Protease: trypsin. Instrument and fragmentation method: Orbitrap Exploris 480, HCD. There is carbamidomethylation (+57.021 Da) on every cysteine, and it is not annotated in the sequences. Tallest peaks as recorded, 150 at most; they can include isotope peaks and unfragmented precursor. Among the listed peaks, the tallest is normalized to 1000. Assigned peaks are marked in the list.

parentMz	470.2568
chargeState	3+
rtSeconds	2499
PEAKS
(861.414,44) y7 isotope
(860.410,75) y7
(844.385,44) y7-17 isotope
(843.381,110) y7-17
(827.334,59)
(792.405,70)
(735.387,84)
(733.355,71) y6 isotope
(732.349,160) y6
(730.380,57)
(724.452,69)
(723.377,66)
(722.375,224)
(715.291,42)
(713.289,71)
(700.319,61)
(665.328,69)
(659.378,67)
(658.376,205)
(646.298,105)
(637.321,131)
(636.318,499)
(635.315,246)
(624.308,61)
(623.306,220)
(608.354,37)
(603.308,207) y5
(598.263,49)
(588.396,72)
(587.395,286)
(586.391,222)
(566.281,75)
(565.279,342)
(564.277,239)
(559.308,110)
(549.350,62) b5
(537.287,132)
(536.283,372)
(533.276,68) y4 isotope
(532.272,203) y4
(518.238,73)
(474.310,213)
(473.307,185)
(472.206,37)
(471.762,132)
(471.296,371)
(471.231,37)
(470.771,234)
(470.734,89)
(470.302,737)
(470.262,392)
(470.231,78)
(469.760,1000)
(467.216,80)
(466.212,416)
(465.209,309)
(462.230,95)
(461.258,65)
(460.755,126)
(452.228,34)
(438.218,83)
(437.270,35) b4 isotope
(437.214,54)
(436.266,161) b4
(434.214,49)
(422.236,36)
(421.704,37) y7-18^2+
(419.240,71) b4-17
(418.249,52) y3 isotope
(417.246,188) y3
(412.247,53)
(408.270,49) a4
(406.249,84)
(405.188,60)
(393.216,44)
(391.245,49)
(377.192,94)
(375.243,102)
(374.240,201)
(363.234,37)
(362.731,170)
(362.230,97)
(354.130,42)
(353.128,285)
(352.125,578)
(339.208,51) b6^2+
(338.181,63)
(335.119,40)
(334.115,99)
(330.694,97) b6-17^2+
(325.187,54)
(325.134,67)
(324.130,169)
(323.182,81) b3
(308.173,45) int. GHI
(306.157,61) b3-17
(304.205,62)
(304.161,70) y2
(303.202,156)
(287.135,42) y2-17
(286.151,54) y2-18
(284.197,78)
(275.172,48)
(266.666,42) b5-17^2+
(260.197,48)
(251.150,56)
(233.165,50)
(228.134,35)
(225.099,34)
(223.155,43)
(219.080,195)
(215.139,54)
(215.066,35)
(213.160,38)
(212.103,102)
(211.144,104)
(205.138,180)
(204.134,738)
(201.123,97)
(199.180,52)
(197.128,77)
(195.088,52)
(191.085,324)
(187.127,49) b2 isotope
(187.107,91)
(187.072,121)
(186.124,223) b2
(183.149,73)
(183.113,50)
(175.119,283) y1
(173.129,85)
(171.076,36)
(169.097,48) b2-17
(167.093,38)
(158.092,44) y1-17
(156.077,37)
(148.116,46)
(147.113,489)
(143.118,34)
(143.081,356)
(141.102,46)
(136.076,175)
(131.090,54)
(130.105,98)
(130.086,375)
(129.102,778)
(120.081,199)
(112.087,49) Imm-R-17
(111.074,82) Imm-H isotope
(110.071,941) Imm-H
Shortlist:
  KGHIIQEADIER (0.99)
Mods: none | Chemical formula: C60H101N19O20 | Monoisotopic mass: 1407.7470 Da | Precursor mass error: +1.1 ppm | Share of listed intensity explained: 18%